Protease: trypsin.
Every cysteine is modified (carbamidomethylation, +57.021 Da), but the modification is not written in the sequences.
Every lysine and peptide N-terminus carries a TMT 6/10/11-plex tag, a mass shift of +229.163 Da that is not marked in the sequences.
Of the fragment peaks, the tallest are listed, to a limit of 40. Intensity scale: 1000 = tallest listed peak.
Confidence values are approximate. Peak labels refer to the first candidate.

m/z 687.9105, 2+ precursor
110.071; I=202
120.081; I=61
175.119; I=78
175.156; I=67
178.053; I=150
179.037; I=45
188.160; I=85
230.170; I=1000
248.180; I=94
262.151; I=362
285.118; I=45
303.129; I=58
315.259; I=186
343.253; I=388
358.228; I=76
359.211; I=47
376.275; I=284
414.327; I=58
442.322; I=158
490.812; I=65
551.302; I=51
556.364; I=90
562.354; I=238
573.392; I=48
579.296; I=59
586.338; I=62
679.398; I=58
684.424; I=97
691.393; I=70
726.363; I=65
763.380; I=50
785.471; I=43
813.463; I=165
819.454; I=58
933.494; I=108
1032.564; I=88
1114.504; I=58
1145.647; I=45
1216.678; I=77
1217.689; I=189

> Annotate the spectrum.
376.275  y1 +K
562.354  y2 +W
691.393  y3 +E
819.454  y4 +Q
933.494  y5 +N
1032.564  y6 +V
343.253  b1 +L
442.322  b2 +V
556.364  b3 +N
684.424  b4 +Q
813.463  b5 +E
315.259  a1
414.327  a2
785.471  a5
679.398  precursor-NH3^2
230.170  whole tag

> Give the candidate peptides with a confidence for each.
  LVNQEWK: high, 99%

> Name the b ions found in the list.
b1, b2, b3, b4 and b5.

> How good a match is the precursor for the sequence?
Calculated m/z: 687.9109; error: -0.6 ppm.

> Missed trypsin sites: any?
Zero.